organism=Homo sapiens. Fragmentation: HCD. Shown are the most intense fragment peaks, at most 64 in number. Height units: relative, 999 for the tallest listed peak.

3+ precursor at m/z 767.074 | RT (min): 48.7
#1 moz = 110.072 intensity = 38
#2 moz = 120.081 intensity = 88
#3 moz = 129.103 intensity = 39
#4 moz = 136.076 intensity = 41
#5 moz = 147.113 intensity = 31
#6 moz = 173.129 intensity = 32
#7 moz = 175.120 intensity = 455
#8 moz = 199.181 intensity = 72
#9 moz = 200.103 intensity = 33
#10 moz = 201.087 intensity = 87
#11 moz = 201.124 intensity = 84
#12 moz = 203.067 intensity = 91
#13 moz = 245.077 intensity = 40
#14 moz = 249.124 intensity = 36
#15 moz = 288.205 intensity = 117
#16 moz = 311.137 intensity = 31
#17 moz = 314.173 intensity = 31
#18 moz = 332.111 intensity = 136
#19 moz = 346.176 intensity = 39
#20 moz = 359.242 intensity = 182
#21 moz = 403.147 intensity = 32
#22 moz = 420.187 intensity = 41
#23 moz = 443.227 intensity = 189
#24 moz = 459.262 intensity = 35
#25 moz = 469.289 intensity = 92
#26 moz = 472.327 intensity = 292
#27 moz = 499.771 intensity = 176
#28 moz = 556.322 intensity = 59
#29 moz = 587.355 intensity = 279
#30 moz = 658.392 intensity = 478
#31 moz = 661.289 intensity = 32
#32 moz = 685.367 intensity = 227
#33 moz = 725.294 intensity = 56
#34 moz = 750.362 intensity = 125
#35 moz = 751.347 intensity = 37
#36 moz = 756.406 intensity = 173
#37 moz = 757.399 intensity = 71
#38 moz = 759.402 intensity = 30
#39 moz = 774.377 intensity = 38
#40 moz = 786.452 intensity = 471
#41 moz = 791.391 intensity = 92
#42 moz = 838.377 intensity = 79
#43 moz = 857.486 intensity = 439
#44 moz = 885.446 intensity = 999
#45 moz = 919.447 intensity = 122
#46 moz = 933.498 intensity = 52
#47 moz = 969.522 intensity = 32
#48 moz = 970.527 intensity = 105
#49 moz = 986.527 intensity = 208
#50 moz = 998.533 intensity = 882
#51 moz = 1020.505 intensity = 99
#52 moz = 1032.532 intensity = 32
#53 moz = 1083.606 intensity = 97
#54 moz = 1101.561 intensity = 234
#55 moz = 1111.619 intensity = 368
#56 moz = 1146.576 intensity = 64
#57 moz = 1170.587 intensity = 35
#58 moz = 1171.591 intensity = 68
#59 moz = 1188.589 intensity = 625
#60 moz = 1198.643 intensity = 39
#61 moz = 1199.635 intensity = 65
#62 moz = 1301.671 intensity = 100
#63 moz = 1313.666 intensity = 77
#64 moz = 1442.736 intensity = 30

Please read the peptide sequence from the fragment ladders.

With m/z 767.074 and charge 3+, the precursor has a neutral mass of 2298.200 Da.

The y ions, taken from the C-terminus, build up from water plus a proton (19.018):
y1 175.120: +156.102 = R
y2 288.205: +113.085 = L/I
y3 359.242: +71.037 = A
y4 472.327: +113.085 = L/I
y5 587.355: +115.028 = D
y6 658.392: +71.037 = A
y7 786.452: +128.060 = Q
y8 857.486: +71.034 = A
y9 986.527: +129.041 = E
y10 1101.561: +115.034 = D
y11 1188.589: +87.028 = S
y12 1301.671: +113.082 = L/I
Mass difference, last y ion to MH+: 997.54 = a gap (residues unknown)

Take a proton (1.007) as the start and read the b series from the N-terminus:
b? 469.289: +468.282 = a gap (residues unknown)
b? 556.322: +87.033 = S
b? 685.367: +129.045 = E
b? 756.406: +71.039 = A
b? 885.446: +129.040 = E
b? 998.533: +113.087 = L/I
b? 1111.619: +113.086 = L/I
b? 1198.643: +87.024 = S
b? 1313.666: +115.023 = D

What the steps support is (468.282 Da)SEAELLSDEAQADLALR; they leave the rest open. L = Leu or Ile.

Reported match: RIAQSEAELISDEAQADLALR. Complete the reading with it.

Gap 468.282 -> RIAQ (468.281)
Whole peptide: calculated 2298.182 Da, measured 2298.200.

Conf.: 99%
Peak identities:
ion	m/z
int IS-CO	173.129
y1	175.120
int AQ	200.103
int EA	201.087
int IS	201.124
int SD	203.067
int DE	245.077
y2	288.205
int AEL	314.173
int SDE	332.111
y3	359.242
int SDEA	403.147
b8²⁺	443.227
b4	469.289
y4	472.327
b9²⁺	499.771
b5	556.322
y5	587.355
y6	658.392
b6	685.367
b7	756.406
y7	786.452
y8	857.486
b8	885.446
y9	986.527
b9	998.533
y10	1101.561
b10	1111.619
y11-H2O	1170.587
y11	1188.589
b11	1198.643
y12	1301.671
b12	1313.666